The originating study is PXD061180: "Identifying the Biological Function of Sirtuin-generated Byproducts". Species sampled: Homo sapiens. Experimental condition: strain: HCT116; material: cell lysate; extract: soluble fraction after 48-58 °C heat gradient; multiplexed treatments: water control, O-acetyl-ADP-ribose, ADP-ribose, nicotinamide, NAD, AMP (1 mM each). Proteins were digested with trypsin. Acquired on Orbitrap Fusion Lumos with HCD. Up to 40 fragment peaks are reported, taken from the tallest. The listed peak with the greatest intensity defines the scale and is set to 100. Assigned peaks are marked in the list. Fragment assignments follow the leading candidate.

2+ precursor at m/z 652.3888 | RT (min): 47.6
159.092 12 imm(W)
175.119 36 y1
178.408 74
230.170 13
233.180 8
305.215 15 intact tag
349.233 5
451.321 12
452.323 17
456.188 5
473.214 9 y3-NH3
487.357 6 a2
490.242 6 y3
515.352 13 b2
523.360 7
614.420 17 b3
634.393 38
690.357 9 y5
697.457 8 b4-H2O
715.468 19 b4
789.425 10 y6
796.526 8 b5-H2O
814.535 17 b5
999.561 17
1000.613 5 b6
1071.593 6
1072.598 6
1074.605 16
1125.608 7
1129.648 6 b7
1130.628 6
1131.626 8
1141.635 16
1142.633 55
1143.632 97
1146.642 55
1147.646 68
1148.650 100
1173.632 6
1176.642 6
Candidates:
1. [+304.2071]-PIVTVWER | 0.99
Modifications: a TMTpro tag on the N-terminus | Formula: C55[13C]7H99N13[15N]2O15 | Explained intensity: 23% | Bond coverage: 6 of 7 | Precursor neutral mass: 1302.763 Da | Residues the ladder does not order: P1-I2